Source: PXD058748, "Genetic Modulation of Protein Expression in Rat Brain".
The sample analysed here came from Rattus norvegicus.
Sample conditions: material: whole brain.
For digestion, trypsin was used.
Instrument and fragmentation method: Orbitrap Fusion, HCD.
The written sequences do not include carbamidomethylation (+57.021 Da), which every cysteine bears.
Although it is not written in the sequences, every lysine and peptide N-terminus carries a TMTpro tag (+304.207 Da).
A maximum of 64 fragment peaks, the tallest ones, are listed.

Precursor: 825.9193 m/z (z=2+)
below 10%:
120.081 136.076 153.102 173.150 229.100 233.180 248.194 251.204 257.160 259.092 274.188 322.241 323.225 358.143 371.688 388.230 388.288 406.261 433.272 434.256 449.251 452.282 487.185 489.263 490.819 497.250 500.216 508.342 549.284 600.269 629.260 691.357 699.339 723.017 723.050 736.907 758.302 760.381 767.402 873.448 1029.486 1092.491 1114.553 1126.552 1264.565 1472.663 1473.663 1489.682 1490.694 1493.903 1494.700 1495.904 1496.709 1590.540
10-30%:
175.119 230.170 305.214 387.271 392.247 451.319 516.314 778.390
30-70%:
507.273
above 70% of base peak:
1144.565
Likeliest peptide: SDPSSPMEEIVR [0.99]
Calculated mass: 1649.8255 Da | Error: -0.9 ppm | Protein's organism: Rattus norvegicus | Precursor neutral mass: 1649.824 Da | Stretches of unproven order: P3-S4, P6-E8
Fragment ions:
* 175.12 = y1
* 229.10 = PM internal
* 257.16 = y2-NH3
* 259.09 = EE internal
* 274.19 = y2
* 305.21 = whole tag
* 358.14 = PME internal
* 387.27 = y3
* 392.25 = b1
* 487.19 = PMEE internal
* 489.26 = b2-H2O
* 500.22 = PSSPM internal
* 507.27 = b2
* 516.31 = y4
* 600.27 = PMEEI internal
* 629.26 = PSSPME internal
* 691.36 = b4
* 699.34 = PMEEIV internal
* 760.38 = b5-H2O
* 778.39 = b5
* 873.45 = y7
* 1126.55 = y10-H2O
* 1144.57 = y10
* 1264.57 = b9